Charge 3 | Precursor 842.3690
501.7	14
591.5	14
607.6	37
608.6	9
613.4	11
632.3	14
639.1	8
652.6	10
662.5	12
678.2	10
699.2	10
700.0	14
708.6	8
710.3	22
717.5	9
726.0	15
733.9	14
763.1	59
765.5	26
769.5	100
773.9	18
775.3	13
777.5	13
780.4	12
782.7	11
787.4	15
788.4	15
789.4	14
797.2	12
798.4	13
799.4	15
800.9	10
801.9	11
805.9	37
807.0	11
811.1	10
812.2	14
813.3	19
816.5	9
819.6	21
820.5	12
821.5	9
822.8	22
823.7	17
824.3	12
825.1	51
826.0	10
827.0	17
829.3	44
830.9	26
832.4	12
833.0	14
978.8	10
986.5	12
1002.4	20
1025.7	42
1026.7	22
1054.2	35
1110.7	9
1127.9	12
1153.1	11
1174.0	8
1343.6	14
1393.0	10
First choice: YGPTGPYDPSAPSPNPNEAGSDANK, carrying a sodium ion in place of a proton (+21.982 Da) at an undetermined site
Confidence: 0.40
Alternative assignments: none
Measured neutral mass: 2524.085 Da
What each peak is:
501.7	14 "?"
591.5	14 "?"
607.6	37 "y12++"
608.6	9 "?"
613.4	11 "b12++"
632.3	14 "?"
639.1	8 "?"
652.6	10 "?"
662.5	12 "y7"
678.2	10 "?"
699.2	10 "y14++"
700.0	14 "?"
708.6	8 "?"
710.3	22 "?"
717.5	9 "?"
726.0	15 "?"
733.9	14 "?"
763.1	59 "?"
765.5	26 "?"
769.5	100 "y16-H2O++"
773.9	18 "?"
775.3	13 "?"
777.5	13 "?"
780.4	12 "?"
782.7	11 "?"
787.4	15 "?"
788.4	15 "?"
789.4	14 "?"
797.2	12 "?"
798.4	13 "?"
799.4	15 "?"
800.9	10 "?"
801.9	11 "?"
805.9	37 "?"
807.0	11 "?"
811.1	10 "b16++"
812.2	14 "?"
813.3	19 "?"
816.5	9 "?"
819.6	21 "?"
820.5	12 "?"
821.5	9 "?"
822.8	22 "?"
823.7	17 "?"
824.3	12 "?"
825.1	51 "?"
826.0	10 "?"
827.0	17 "y17++"
829.3	44 "?"
830.9	26 "?"
832.4	12 "?"
833.0	14 "?"
978.8	10 "?"
986.5	12 "?"
1002.4	20 "y10"
1025.7	42 "y20++"
1026.7	22 "?"
1054.2	35 "y21++"
1110.7	9 "?"
1127.9	12 "?"
1153.1	11 "y23++"
1174.0	8 "?"
1343.6	14 "?"
1393.0	10 "?"

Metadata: Biological source: Serendipita vermifera MAFF 305830. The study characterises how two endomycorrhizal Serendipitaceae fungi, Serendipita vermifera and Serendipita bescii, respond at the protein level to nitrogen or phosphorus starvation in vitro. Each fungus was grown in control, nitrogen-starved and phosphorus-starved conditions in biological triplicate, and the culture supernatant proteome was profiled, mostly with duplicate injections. Experimental condition: method: 2D LC-MS/MS, LTQ Orbitrap. Proteins were cut into peptides with trypsin. Low-resolution MS/MS; allow 0.5 m/z on fragment masses.